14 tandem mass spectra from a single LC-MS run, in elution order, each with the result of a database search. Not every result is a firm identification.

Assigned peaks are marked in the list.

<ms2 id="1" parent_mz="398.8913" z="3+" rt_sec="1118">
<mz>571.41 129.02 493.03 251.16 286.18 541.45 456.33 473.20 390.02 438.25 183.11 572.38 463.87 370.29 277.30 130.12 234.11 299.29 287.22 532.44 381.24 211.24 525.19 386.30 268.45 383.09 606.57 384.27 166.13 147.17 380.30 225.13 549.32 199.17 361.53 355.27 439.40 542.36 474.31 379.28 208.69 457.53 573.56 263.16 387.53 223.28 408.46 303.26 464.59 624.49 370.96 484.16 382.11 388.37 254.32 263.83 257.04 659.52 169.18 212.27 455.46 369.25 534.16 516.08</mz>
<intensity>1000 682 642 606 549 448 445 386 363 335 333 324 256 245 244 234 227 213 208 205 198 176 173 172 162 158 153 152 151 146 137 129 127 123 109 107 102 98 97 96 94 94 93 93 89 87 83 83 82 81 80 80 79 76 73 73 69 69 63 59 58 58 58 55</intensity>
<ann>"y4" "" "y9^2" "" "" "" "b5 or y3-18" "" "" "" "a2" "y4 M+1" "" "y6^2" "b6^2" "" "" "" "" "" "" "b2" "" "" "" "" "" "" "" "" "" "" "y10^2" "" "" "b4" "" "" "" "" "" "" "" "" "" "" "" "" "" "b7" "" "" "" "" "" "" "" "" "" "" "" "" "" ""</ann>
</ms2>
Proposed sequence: PLSGTPAPNK[Carbamidomethyl]R
Estimated confidence: 0.65

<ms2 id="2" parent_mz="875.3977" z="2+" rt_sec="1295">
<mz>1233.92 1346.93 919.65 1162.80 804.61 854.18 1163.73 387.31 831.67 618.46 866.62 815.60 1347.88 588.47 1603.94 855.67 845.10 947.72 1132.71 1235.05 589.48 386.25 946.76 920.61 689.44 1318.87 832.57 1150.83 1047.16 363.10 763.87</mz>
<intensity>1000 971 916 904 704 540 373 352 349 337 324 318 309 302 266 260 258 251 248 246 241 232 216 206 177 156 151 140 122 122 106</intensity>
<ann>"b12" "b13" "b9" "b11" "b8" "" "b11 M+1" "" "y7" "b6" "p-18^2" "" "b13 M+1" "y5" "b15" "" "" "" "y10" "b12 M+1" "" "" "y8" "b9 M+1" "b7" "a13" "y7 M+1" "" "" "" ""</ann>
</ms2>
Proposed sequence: SSSRAEAN[Deamidated]DQDAIQEK
Estimated confidence: 0.95
Intensity explained: 73%; Protein: Myotilin (Myot, Q9JIF9); Organism: Mus musculus

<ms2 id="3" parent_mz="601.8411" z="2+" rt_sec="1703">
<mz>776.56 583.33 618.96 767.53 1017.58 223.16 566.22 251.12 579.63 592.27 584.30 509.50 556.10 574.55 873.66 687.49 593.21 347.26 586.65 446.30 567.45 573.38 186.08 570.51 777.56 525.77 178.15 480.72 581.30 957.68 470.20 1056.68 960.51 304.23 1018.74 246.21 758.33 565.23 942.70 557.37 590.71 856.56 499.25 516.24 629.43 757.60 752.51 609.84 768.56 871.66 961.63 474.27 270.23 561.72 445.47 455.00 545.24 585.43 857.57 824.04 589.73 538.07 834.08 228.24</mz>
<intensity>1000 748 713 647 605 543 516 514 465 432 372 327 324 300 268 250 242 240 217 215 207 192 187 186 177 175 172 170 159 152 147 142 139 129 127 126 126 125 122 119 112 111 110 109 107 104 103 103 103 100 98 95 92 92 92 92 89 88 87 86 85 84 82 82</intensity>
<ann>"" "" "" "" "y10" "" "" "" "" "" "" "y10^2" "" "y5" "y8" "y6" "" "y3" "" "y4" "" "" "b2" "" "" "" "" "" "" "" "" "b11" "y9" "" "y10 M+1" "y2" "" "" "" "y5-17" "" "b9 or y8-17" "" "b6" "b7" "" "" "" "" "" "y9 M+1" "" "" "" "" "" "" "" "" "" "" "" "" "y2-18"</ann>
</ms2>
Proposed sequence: [Carbamidomethyl]-GAGSGELKVTVK
Estimated confidence: 0.55

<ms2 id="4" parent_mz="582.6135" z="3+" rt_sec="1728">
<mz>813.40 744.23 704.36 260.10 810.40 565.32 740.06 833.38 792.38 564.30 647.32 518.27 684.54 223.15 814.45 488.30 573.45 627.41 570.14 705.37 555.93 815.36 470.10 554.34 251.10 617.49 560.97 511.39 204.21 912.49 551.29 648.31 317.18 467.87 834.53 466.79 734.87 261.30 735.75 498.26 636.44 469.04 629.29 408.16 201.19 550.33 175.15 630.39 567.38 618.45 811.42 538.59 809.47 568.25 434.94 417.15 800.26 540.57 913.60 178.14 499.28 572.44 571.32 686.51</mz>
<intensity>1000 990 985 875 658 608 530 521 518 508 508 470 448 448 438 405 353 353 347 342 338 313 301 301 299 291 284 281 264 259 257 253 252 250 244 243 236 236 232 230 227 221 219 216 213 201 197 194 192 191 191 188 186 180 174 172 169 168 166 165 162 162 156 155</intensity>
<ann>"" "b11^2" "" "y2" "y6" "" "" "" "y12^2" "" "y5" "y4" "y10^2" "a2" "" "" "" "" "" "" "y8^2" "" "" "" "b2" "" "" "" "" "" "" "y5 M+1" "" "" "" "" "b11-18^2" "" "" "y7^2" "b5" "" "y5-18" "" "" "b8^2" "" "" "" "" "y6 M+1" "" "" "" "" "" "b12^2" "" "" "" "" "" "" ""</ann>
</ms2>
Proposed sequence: YSQKEDK[Carbamidomethyl]YEEEIK
Estimated confidence: 0.60
Not ruled out: YSQKED[Carbamidomethyl]KYEEEIK (confidence 0.05); YSQK[Carbamidomethyl]EDKYEEEIK (confidence 0.05)
Too few site-determining ions to place the modification firmly.

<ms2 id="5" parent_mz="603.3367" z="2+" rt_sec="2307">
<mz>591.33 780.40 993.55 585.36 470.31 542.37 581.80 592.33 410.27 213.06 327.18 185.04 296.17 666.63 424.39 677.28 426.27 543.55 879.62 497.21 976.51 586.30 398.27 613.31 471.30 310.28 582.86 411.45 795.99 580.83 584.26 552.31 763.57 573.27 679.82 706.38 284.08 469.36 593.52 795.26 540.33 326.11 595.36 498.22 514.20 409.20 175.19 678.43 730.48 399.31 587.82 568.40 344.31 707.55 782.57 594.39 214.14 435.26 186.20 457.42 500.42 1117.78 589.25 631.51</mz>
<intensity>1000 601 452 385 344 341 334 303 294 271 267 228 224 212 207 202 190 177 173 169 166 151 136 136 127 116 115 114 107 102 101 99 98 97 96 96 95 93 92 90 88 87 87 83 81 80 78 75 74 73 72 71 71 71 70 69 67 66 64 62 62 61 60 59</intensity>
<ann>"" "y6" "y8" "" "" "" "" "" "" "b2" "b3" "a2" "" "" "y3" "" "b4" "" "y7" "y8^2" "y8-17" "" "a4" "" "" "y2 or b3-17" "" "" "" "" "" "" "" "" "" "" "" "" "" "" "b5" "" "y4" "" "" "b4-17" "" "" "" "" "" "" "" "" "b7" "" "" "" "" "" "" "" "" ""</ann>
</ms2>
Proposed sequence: VINVNAK[Carbamyl]NYK
Estimated confidence: 0.90
Intensity explained: 32%; Protein: Calsequestrin-1 (Casq1, O09165); Organism: Mus musculus

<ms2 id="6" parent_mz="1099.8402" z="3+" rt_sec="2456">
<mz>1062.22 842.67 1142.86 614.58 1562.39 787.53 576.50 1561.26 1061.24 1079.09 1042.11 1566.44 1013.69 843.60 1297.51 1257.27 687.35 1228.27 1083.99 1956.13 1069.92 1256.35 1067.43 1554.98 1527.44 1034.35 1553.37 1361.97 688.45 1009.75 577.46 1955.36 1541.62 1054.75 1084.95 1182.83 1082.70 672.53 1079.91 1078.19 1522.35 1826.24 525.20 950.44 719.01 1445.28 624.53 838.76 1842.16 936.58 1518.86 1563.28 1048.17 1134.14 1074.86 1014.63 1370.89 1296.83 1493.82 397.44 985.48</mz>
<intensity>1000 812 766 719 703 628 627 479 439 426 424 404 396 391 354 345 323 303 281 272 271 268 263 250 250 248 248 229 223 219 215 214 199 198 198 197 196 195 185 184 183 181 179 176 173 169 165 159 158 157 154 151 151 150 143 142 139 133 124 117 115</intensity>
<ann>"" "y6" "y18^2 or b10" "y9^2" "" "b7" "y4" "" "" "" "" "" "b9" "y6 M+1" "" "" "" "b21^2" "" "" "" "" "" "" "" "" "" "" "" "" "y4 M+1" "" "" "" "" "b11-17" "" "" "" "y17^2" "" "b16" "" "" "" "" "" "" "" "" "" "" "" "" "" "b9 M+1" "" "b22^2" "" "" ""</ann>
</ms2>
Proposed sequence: DLTLSTRPEEGC[Carbamidomethyl]SLHEEDTQRHETYHR isolated at M+1
Estimated confidence: 0.80

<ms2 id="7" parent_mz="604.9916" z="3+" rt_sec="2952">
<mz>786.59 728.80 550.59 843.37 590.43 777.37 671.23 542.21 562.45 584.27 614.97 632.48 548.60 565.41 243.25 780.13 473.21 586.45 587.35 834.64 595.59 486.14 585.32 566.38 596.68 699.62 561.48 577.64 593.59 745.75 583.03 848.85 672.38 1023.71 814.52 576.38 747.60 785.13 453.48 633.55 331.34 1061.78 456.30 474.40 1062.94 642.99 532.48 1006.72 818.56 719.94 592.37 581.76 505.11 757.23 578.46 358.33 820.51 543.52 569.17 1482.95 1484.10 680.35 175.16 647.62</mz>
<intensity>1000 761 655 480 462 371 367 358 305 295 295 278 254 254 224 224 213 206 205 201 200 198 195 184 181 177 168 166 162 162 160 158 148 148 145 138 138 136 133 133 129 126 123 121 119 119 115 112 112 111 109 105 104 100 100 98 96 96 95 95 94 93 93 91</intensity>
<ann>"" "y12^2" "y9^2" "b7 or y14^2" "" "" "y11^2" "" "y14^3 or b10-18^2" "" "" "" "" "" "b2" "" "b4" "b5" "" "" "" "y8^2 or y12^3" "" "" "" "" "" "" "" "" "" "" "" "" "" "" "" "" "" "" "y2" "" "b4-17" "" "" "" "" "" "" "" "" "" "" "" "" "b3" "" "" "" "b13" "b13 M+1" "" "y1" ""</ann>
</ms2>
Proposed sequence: [Carbamidomethyl]-ANDDLKENIAIVERR
Estimated confidence: 0.50
Not ruled out: AND[Carbamidomethyl]DLKENIAIVERR (confidence 0.20)
Too few site-determining ions to place the modification firmly.

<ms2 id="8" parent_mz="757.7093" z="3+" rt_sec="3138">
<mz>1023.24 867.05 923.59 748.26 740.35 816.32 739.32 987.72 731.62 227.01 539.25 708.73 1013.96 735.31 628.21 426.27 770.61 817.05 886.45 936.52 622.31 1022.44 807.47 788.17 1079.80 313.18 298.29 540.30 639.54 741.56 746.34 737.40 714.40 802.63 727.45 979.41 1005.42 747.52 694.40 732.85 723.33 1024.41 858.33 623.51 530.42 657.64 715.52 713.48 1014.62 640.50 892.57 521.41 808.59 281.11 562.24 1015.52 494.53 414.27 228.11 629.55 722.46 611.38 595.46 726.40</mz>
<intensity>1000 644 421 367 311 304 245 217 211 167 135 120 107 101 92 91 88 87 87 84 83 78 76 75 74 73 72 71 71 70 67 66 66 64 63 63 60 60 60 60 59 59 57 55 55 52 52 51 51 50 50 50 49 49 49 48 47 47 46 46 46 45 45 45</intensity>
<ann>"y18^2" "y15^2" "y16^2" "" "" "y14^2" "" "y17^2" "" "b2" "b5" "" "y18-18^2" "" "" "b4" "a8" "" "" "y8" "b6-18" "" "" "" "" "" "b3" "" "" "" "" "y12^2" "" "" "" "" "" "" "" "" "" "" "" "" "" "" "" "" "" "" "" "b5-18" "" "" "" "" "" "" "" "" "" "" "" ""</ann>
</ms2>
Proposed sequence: ILAQITGTEH[Carbamidomethyl]LTESENDNTK
Estimated confidence: 0.40
Not ruled out: ILAQITGTE[Carbamidomethyl]HLTESENDNTK (confidence 0.20); ILAQITGTEHLTE[Carbamidomethyl]SENDNTK (confidence 0.10)
Too few site-determining ions to place the modification firmly.

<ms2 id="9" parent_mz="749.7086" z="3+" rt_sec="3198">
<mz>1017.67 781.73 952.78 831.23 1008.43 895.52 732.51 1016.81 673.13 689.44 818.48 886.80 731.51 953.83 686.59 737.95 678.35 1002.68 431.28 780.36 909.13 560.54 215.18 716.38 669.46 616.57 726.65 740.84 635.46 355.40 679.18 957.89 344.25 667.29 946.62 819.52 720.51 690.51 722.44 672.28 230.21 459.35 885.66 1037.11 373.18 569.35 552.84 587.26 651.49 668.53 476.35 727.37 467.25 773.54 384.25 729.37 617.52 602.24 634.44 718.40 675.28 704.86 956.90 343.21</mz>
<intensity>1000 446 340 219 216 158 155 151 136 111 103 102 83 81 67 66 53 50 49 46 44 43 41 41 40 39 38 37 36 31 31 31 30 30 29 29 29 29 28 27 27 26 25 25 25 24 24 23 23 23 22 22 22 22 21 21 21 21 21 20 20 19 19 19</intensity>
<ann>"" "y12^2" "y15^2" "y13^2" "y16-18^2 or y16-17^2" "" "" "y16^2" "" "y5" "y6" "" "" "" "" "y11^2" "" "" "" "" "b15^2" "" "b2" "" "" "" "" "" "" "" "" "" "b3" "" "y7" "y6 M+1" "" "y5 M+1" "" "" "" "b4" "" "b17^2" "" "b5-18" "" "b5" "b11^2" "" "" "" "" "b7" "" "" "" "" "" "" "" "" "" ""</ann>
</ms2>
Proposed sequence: TLEDQVSELK[Carbamidomethyl]TKEEEQQR
Estimated confidence: 0.35
Not ruled out: TLEDQVSELKTK[Carbamidomethyl]EEEQQR (confidence 0.35)
Too few site-determining ions to place the modification firmly.

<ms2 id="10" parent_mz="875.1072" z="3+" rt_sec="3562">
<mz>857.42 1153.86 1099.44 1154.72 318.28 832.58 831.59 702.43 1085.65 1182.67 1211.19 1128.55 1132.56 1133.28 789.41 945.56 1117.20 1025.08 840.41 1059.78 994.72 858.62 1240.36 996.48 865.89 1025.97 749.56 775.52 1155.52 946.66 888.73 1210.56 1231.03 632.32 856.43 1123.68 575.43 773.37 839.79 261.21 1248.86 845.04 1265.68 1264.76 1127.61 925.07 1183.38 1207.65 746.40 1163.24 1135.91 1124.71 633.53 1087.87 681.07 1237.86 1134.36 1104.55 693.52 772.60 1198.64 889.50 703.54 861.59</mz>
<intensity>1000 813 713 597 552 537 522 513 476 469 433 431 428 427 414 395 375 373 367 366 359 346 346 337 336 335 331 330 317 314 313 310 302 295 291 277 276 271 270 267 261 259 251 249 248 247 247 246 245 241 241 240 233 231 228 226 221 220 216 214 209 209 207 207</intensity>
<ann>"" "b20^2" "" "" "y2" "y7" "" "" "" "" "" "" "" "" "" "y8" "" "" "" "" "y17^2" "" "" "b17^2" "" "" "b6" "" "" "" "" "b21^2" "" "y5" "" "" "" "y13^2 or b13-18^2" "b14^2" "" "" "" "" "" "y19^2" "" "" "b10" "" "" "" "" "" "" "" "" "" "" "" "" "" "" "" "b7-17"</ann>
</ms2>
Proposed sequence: KIQHELEEAEERADIAESQVNK[Carbamidomethyl]
Estimated confidence: 0.25
Not ruled out: KIQHELEEAEERADIAE[Carbamidomethyl]SQVNK (confidence 0.25)
Too few site-determining ions to place the modification firmly.

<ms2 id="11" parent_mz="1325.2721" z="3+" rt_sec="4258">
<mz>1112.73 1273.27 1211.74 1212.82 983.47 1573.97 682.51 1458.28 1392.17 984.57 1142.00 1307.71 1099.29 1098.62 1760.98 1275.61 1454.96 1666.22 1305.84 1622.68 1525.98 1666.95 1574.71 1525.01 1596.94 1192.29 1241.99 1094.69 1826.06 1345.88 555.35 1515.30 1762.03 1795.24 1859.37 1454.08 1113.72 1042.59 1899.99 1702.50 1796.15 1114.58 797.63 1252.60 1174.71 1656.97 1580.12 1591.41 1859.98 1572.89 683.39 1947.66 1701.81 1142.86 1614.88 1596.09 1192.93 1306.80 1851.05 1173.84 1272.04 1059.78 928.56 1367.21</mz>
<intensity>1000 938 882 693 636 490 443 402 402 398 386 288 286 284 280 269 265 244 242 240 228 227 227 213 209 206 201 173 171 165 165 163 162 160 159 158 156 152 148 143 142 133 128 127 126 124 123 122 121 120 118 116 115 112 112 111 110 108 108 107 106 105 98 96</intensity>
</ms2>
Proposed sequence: not identified

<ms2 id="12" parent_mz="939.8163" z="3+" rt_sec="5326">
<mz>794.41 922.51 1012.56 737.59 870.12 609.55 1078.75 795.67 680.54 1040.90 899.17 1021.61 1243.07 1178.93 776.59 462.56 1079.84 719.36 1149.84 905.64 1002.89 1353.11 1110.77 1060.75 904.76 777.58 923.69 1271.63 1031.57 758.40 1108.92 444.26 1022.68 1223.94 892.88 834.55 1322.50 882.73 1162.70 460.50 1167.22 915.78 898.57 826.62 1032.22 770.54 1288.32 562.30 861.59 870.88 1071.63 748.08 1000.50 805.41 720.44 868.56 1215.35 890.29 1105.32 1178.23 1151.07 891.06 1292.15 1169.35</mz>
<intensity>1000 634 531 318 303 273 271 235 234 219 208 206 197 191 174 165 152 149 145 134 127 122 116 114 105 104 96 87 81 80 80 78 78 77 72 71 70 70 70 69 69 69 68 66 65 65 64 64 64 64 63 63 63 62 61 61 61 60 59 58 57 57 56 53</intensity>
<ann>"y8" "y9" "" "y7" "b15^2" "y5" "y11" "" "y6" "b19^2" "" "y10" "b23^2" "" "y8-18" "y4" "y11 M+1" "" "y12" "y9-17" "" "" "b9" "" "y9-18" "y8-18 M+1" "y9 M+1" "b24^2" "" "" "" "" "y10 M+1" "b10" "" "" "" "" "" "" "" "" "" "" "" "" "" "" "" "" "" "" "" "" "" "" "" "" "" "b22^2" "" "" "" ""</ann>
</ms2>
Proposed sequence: LMPLLRQEELESVEAGVQGGAFEGTR isolated at M+1
Estimated confidence: 0.90
Intensity explained: 57%; Protein: EH domain-containing protein 2 (Ehd2, Q8BH64); Organism: Mus musculus

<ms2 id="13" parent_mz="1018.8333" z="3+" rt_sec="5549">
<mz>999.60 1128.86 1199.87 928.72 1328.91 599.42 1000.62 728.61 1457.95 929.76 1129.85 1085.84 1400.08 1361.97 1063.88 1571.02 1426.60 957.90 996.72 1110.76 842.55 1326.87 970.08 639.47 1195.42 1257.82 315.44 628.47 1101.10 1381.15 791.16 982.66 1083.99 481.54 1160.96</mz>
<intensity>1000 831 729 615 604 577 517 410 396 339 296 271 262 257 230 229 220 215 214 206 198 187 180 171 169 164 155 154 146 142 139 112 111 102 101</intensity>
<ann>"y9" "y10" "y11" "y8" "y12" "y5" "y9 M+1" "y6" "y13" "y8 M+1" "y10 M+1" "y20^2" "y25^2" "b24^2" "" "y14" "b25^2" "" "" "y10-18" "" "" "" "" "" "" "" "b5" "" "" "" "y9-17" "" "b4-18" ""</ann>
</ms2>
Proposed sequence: KQIEQ[Deamidated]EKSELQAALEEAEASLEHEEGK
Estimated confidence: 0.30
Not ruled out: KQIEQEKSELQ[Deamidated]AALEEAEASLEHEEGK (confidence 0.30); KQ[Deamidated]IEQEKSELQAALEEAEASLEHEEGK (confidence 0.25); KQIEQEKSELQAALEEAEASLEHEEGK isolated at M+1 (confidence 0.05)
Protein: Myosin-1 (Myh1, Q5SX40); Organism: Mus musculus

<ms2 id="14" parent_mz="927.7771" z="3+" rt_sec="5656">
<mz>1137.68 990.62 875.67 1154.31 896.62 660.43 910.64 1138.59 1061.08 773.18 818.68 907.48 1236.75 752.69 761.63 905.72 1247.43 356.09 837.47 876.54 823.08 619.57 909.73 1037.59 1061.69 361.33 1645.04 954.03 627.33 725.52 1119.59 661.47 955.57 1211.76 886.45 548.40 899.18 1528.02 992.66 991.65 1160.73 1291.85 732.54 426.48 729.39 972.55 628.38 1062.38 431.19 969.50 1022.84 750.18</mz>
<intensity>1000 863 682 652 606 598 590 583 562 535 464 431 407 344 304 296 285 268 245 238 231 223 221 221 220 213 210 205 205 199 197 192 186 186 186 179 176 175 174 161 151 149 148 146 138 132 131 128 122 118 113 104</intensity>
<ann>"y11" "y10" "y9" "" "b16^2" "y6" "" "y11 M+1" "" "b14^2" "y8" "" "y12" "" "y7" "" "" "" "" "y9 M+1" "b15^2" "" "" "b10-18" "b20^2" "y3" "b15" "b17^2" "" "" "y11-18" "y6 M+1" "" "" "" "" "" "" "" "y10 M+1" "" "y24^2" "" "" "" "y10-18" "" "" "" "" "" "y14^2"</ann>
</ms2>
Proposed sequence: AQALDR[Deamidated]DGNLVEDFVFDGGTGEIADR
Estimated confidence: 0.35
Not ruled out: AQALDRDGNLVEDFVFDGGTGEIADR isolated at M+1 (confidence 0.20); AQALDRDGN[Deamidated]LVEDFVFDGGTGEIADR (confidence 0.20)

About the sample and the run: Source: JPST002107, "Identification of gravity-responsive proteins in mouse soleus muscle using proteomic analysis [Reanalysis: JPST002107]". This one is from Mus musculus. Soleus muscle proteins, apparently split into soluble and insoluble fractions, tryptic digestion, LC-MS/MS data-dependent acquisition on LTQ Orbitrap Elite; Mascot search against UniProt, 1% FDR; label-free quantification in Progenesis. Protease for the digest: trypsin. Fragment spectra were generated by CID and measured on LTQ Orbitrap Elite. Fragments were measured at unit resolution, so match them within 0.5 m/z.